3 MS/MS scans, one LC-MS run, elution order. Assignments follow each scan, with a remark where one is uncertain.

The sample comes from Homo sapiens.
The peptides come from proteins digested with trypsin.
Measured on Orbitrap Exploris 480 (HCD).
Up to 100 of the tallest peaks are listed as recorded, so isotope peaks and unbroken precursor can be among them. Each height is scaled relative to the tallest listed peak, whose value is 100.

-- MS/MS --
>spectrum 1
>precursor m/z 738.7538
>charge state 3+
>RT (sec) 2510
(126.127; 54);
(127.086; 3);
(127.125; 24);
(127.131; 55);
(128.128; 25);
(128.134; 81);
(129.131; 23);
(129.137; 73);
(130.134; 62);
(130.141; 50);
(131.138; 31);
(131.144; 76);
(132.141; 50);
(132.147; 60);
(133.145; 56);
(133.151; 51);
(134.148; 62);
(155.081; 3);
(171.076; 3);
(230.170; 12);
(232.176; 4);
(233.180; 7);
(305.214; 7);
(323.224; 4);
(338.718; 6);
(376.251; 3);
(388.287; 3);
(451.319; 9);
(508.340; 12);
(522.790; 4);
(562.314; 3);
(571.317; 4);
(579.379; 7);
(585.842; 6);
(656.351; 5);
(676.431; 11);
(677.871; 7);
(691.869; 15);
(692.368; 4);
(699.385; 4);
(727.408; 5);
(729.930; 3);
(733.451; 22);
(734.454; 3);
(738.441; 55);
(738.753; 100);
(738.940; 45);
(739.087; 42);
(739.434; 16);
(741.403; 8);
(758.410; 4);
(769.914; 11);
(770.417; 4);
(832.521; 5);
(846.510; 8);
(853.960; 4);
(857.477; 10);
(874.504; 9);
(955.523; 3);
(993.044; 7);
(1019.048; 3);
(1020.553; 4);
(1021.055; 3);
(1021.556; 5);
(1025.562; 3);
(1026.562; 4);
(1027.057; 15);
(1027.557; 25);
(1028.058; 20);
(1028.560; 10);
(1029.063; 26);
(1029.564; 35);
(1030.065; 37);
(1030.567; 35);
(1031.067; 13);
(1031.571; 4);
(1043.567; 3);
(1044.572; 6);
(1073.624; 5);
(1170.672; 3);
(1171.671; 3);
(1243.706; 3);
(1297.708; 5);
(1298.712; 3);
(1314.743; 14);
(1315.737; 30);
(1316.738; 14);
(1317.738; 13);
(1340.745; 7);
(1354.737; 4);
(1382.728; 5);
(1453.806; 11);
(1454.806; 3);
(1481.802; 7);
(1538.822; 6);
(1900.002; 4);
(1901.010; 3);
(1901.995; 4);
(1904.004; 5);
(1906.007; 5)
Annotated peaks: 451.319 y1, 508.340 y2, 579.379 y3, 676.431 y4, 338.718 y4 2+, 733.451 y5, 832.521 y6, 1073.624 y9, 1170.672 y10, 585.842 y10 2+, 1340.745 y12, 376.251 b1, 562.314 b3, 874.504 b6, 1044.572 b8, 522.790 b8 2+, 571.317 b9 2+, 656.351 b11 2+, 1382.728 b12, 691.869 b12 2+, 1481.802 b13, 741.403 b13 2+, 1538.822 b14, 769.914 b14 2+, 853.960 b16 2+, 758.410 b5-NH3, 857.477 b6-NH3, 1026.562 b8-H2O, 846.510 a6, 1354.737 a12, 1453.806 a13, 738.753 prec 3+, 127.086 int GP-CO, 155.081 int GP, 171.076 int P[Oxidation]G, 305.214 whole tag, 126.127 tag reporter, 127.125 tag reporter, 127.131 tag reporter, 128.128 tag reporter, 128.134 tag reporter, 129.131 tag reporter, 129.137 tag reporter, 130.134 tag reporter, 130.141 tag reporter, 131.138 tag reporter, 131.144 tag reporter, 132.141 tag reporter, 132.147 tag reporter, 133.145 tag reporter, 133.151 tag reporter, 134.148 tag reporter, 692.368 b12 2+ iso1, 734.454 y5 iso1, 739.087 prec 3+ iso1, 770.417 b14 2+ iso1, 1171.671 y10 iso1, 1454.806 a13 iso1
Possible identities:
#1 [TMTpro]-AGERGVP[Oxidation]GPP[Oxidation]GAVGPAGK[TMTpro]	70%
Measured neutral mass: 2213.240 Da

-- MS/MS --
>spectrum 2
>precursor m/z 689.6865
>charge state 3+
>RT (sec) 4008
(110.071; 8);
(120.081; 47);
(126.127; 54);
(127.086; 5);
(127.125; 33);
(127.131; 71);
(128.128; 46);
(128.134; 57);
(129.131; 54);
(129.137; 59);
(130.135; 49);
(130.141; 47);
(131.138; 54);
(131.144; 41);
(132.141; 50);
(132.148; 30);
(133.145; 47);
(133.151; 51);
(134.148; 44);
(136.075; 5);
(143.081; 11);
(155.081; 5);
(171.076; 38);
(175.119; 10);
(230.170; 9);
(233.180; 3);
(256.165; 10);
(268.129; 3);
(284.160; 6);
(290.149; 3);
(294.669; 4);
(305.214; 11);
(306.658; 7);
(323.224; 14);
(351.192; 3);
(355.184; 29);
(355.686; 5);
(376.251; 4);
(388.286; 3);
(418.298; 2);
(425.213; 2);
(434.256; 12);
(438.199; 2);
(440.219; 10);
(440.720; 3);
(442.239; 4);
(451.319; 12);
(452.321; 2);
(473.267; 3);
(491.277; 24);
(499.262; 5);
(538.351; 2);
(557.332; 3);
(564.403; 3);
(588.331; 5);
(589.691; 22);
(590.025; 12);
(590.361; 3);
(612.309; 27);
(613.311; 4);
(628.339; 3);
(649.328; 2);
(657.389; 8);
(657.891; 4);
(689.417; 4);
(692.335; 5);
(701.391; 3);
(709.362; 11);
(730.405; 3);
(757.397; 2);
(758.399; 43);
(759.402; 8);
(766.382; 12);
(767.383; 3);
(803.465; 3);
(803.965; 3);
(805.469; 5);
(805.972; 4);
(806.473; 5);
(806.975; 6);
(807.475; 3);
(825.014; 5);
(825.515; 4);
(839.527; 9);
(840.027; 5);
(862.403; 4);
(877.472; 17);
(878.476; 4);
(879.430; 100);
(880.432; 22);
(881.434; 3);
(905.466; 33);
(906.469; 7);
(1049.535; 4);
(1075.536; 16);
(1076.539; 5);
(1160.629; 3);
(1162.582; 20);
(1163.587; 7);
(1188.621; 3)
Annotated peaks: 175.119 y1, 442.239 y4, 499.262 y5, 612.309 y6, 306.658 y6 2+, 709.362 y7, 355.184 y7 2+, 766.382 y8, 879.430 y9, 440.219 y9 2+, 1049.535 y11, 1162.582 y12, 434.256 b1, 491.277 b2, 588.331 b3, 758.399 b5, 905.466 b6, 1075.536 b8, 1188.621 b9, 425.213 y4-NH3, 692.335 y7-NH3, 862.403 y9-NH3, 473.267 b2-H2O, 730.405 a5, 877.472 a6, 1160.629 a9, 127.086 int GP-CO, 143.081 int P[Oxidation]G-CO, 155.081 int GP, 171.076 int P[Oxidation]G, 268.129 int GPP[Oxidation], 284.160 int P[Oxidation]GL, 438.199 int P[Oxidation]GPP[Oxidation]G, 120.081 immonium F, 305.214 whole tag, 126.127 tag reporter, 127.125 tag reporter, 127.131 tag reporter, 128.128 tag reporter, 128.134 tag reporter, 129.131 tag reporter, 129.137 tag reporter, 130.135 tag reporter, 130.141 tag reporter, 131.138 tag reporter, 131.144 tag reporter, 132.141 tag reporter, 132.148 tag reporter, 133.145 tag reporter, 133.151 tag reporter, 134.148 tag reporter, 355.686 y7 2+ iso1, 440.720 y9 2+ iso1, 613.311 y6 iso1, 759.402 b5 iso1, 767.383 y8 iso1, 878.476 a6 iso1, 880.432 y9 iso1, 881.434 y9 iso2, 906.469 b6 iso1, 1076.539 b8 iso1, 1163.587 y12 iso1
Possible identities:
#1 [TMTpro]-EGPP[Oxidation]GFP[Oxidation]GLP[Oxidation]GPP[Oxidation]GPP[Oxidation]GR	75%
Measured neutral mass: 2066.038 Da

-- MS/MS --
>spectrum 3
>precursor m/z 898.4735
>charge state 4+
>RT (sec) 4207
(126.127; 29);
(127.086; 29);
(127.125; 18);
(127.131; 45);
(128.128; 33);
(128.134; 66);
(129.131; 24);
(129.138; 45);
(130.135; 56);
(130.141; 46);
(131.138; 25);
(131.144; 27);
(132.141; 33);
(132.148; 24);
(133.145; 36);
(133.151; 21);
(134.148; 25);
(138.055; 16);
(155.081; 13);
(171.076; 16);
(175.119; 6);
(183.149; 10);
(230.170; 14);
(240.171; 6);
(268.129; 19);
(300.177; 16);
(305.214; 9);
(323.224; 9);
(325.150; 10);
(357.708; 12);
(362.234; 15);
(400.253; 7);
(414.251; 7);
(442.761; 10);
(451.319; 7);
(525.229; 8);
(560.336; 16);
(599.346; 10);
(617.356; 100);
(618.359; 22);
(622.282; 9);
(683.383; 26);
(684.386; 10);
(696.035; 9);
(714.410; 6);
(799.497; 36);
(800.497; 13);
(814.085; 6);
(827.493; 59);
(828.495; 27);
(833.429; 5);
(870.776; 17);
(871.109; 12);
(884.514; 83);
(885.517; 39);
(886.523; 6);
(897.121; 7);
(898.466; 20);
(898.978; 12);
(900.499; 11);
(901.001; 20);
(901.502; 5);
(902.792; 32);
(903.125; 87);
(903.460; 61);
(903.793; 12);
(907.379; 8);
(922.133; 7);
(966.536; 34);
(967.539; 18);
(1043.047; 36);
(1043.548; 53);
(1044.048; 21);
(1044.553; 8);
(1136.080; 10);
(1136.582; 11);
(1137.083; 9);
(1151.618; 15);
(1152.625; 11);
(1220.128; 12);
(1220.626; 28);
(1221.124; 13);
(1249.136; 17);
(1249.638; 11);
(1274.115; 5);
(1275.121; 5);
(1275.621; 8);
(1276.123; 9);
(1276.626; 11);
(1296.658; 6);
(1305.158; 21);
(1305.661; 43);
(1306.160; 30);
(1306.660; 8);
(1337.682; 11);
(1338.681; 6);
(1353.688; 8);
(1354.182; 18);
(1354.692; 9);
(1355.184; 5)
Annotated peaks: 175.119 y1, 683.383 y7, 966.536 y10, 1151.618 y13, 1337.682 y15, 1354.182 y26 2+, 903.125 y26 3+, 922.133 y27 3+, 362.234 b1, 560.336 b3, 617.356 b4, 714.410 b5, 827.493 b6, 884.514 b7, 1220.626 b20 2+, 1249.136 b21 2+, 599.346 b4-H2O, 799.497 a6, 898.466 prec 4+, 127.086 int GP-CO, 155.081 int GP, 171.076 int GP[Oxidation], 525.229 int P[Oxidation]P[Oxidation]GP[Oxidation]AG, 305.214 whole tag, 126.127 tag reporter, 127.125 tag reporter, 127.131 tag reporter, 128.128 tag reporter, 128.134 tag reporter, 129.131 tag reporter, 129.138 tag reporter, 130.135 tag reporter, 130.141 tag reporter, 131.138 tag reporter, 131.144 tag reporter, 132.141 tag reporter, 132.148 tag reporter, 133.145 tag reporter, 133.151 tag reporter, 134.148 tag reporter, 618.359 b4 iso1, 684.386 y7 iso1, 800.497 a6 iso1, 828.495 b6 iso1, 885.517 b7 iso1, 886.523 b7 iso2, 903.460 y26 3+ iso1, 903.793 y26 3+ iso2, 967.539 y10 iso1, 1152.625 y13 iso1, 1221.124 b20 2+ iso1, 1249.638 b21 2+ iso1, 1338.681 y15 iso1, 1354.692 y26 2+ iso1, 1355.184 y26 2+ iso2
Possible identities:
#1 [TMTpro]-GPTGPIGP[Oxidation]P[Oxidation]GP[Oxidation]AGQP[Oxidation]GDK[TMTpro]GEGGAP[Oxidation]GLP[Oxidation]GIAGPR	25%
Measured neutral mass: 3589.865 Da